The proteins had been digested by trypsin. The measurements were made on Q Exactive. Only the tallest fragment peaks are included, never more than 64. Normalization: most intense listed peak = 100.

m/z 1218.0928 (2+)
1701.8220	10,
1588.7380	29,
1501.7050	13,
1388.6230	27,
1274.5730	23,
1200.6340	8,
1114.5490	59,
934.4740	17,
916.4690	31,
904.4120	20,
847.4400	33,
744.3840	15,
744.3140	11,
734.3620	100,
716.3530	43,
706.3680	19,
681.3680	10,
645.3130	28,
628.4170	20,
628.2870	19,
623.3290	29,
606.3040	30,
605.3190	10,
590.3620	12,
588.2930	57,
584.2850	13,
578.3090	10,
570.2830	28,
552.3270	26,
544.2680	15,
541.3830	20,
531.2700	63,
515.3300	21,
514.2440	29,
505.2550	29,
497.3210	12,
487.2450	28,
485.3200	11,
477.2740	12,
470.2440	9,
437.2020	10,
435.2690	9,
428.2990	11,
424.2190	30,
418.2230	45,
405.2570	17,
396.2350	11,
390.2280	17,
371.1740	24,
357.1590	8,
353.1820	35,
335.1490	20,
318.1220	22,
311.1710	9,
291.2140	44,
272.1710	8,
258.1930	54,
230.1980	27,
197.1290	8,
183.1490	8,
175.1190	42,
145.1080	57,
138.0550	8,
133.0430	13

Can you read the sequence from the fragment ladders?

The 2+ precursor at m/z 1218.0928 corresponds to a neutral mass of 2434.171 Da.

y ladder as read from the C-terminus, with water plus a proton (19.018) as the base:
y1 175.1190: +156.1012 = R
y2 335.1490: +160.0300 = C(+57.02)
y4 531.2700: +196.1210 = a mass that would fit P + V
y5 645.3130: +114.0430 = N
y6 744.3840: +99.0710 = V
y7 904.4120: +160.0280 = C(+57.02)
y9 1114.5490: +210.1370 = a mass that would fit L/I + P
y10 1274.5730: +160.0240 = C(+57.02)
y11 1388.6230: +114.0500 = N
y12 1501.7050: +113.0820 = L/I
y13 1588.7380: +87.0330 = S
y14 1701.8220: +113.0840 = L/I
Last y -> MH+ (whole peptide): 733.36 = a gap (residues unknown)

b ions in order from the N-terminus, measured from a proton (1.007):
b1 258.1930: +257.1857 = L/I with the terminal +144.10
b2 418.2230: +160.0300 = C(+57.02)
b3 505.2550: +87.0320 = S
b4 606.3040: +101.0490 = T
b5 734.3620: +128.0580 = Q
b6 847.4400: +113.0780 = L/I
b7 934.4740: +87.0340 = S

What the steps support is (+144.10)-LC(+57.02)STQLSLNC(+57.02)(210.1370 Da)C(+57.02)VN(196.1210 Da)C(+57.02)R; they leave the rest open. L = Leu or Ile.

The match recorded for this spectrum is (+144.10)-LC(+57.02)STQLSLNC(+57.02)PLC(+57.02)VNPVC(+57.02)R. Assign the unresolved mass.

Gap 210.1370 -> PL (210.137)
Gap 196.1210 -> PV (196.121)
Its calculated mass is 2434.171 Da, and the precursor gives 2434.171.

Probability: 99%
Fragment ions: Imm-C(cam) = 133.0430; tag ion = 145.1080; y1 = 175.1190; internal PV = 197.1290; a1 = 230.1980; b1 = 258.1930; internal VNP = 311.1710; y2-NH3 = 318.1220; y2 = 335.1490; internal PVC(+57.02) = 357.1590; internal C(+57.02)PL = 371.1740; a2 = 390.2280; b2 = 418.2230; internal PLC(+57.02)V = 470.2440; b3-H2O = 487.2450; b3 = 505.2550; y4-NH3 = 514.2440; y4 = 531.2700; a4 = 578.3090; internal PLC(+57.02)VN = 584.2850; b4-H2O = 588.2930; b4 = 606.3040; y5-NH3 = 628.2870; y5 = 645.3130; a5 = 706.3680; b5-H2O = 716.3530; b5 = 734.3620; y6 = 744.3840; b6 = 847.4400; y7 = 904.4120; b7-H2O = 916.4690; b7 = 934.4740; y9 = 1114.5490; y10 = 1274.5730; y11 = 1388.6230; y12 = 1501.7050; y13 = 1588.7380; y14 = 1701.8220